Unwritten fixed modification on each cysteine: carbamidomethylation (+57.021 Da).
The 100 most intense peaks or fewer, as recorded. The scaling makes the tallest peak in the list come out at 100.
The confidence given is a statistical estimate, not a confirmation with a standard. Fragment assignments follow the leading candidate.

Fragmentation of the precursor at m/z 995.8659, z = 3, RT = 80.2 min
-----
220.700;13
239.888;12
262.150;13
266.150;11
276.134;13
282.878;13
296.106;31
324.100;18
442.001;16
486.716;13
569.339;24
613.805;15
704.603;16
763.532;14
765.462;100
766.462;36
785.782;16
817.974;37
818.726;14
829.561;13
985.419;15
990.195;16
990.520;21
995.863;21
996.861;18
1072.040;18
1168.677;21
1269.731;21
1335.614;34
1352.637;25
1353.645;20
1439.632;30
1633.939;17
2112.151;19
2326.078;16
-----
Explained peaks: 262.150: y2+ +SR | 569.339: y5+ +PPI | 765.462: y7+ +PV | 1168.677: y10+ +FQK | 1269.731: y11+ +T | 1633.939: y15+ | 1352.637: b13+ | 1335.614: b13-NH3+ | 990.195: prec-NH3+++ | 995.863: prec+++ | 266.150: internal-PPA | 276.134: internal-FQ | 766.462: y7+ M+1 | 990.520: prec-NH3+++ M+1 | 1353.645: b13+ M+1
Likeliest peptide: QTIQCAVTHAAGNPPAVTFQKPVPPISR (prob. 0.60)

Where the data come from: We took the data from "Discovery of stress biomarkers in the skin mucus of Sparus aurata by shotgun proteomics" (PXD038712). The sample derives from Sparus aurata. Conditions of this sample: material: skin mucus; treatment: hypoxia. The digesting enzyme was trypsin. The spectra were recorded on Q Exactive.